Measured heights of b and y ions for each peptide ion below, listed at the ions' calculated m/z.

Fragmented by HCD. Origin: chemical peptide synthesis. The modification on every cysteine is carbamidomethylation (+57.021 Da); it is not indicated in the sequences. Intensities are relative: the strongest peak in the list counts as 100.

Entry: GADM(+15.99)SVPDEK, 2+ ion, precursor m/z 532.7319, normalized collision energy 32
129.066 12 b2
147.113 7 y1
244.093 20 b3
276.155 34 y2
391.128 5 b4
391.182 7 y3
411.189 4 y7^2
468.703 3 y8^2
478.160 2 b5
488.235 100 y4
504.221 1 y9^2
577.229 3 b6
587.304 14 y5
674.336 35 y6
821.371 7 y7
936.398 7 y8

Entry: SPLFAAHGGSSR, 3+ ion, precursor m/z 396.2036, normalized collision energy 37
175.119 10 y1
185.092 14 b2
298.176 2 b3
300.646 65 y6^2
336.165 15 y7^2
349.183 2 y3
371.683 13 y8^2
406.204 13 y4
445.217 16 y9^2
463.226 100 y5
463.230 100 b10^2
501.759 2 y10^2
600.285 30 y6
671.322 19 y7
742.359 20 y8
889.427 5 y9
1002.512 1 y10

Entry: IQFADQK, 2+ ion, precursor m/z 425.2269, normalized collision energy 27
147.113 4 y1
242.150 36 b2
275.171 25 y2
304.656 1 y5^2
368.685 2 y6^2
389.218 3 b3
390.198 12 y3
460.255 1 b4
461.235 16 y4
575.282 1 b5
608.304 100 y5
736.362 22 y6

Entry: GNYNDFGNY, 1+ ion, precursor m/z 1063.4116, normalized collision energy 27
172.072 16 b2
182.081 2 y1
296.124 20 y2
335.135 33 b3
353.146 13 y3
449.178 19 b4
500.214 46 y4
564.205 66 b5
615.241 17 y5
711.273 100 b6
729.284 29 y6
768.295 40 b7
892.347 22 y7

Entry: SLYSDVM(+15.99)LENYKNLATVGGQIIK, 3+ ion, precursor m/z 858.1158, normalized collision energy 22
147.113 15 y1
201.123 54 b2
364.187 25 b3
451.219 13 b4
558.361 15 y5
615.382 54 y6
714.451 18 y7
759.936 18 y14^2
787.364 17 b13^2
815.499 62 y8
824.457 27 y15^2
843.906 22 b14^2
879.424 22 b15^2
886.536 58 y9
954.517 27 y17^2
1004.051 15 y18^2
1061.564 35 y19^2
1105.080 72 y20^2
1186.612 100 y21^2

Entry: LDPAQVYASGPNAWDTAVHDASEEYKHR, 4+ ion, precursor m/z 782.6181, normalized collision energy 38
175.119 83 y1
229.118 15 b2
312.178 38 y2
326.171 9 b3
440.273 14 y3
525.267 15 b5
567.762 14 y9^2
603.336 46 y4
624.335 11 b6
636.292 65 y10^2
685.826 8 y11^2
721.345 11 y12^2
732.379 27 y5
771.868 43 y13^2
829.382 51 y14^2
861.421 15 y6
922.422 25 y15^2
948.453 53 y7
957.940 13 y16^2
1019.490 89 y8
1134.517 90 y9
1135.515 56 y20^2
1271.576 100 y10
1370.645 13 y11
1441.682 10 y12
1657.756 13 y14

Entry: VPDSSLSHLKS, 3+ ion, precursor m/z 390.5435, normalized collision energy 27
106.050 7 y1
197.128 4 b2
234.145 19 y2
242.648 5 y4^2
286.164 4 y5^2
312.155 1 b3
342.706 2 y6^2
347.229 11 y3
386.222 7 y7^2
429.738 19 y8^2
484.288 12 y4
486.219 1 b5
487.251 40 y9^2
535.777 100 y10^2
571.320 24 y5
684.404 12 y6
771.436 16 y7
858.468 27 y8
973.495 25 y9

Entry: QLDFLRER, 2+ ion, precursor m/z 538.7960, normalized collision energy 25
175.119 30 y1
304.162 4 y2
357.177 10 b3
360.711 100 y5^2
418.225 19 y6^2
474.767 7 y7^2
720.415 11 y5
773.430 3 b6
835.442 12 y6
902.473 28 b7